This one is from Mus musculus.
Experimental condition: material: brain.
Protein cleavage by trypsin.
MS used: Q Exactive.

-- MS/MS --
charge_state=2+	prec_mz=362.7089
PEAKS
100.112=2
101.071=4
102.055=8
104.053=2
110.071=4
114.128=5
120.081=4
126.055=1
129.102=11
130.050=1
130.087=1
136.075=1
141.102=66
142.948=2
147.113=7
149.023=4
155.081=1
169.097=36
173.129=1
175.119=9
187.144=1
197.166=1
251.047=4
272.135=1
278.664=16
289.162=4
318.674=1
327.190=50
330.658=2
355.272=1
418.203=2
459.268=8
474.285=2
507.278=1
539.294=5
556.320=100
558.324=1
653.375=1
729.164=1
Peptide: APPGLNR
Probability: 95%
Mods: none
Elemental formula: C31H53N11O9
Backbone bonds with an ion: 5 of 6
Species: Mus musculus
Precursor neutral mass: 723.403 Da
Stretches of unproven order: G4-L5
Peak annotations: 556.320 [y5], 141.102 [a2], 327.190 [y6(2+)], 169.097 [b2], 278.664 [y5(2+)], 175.119 [y1], 459.268 [y4], 539.294 [y5-NH3], 289.162 [y2], 155.081 [internal PG], 272.135 [y2-NH3], 318.674 [y6-NH3(2+)], 653.375 [y6]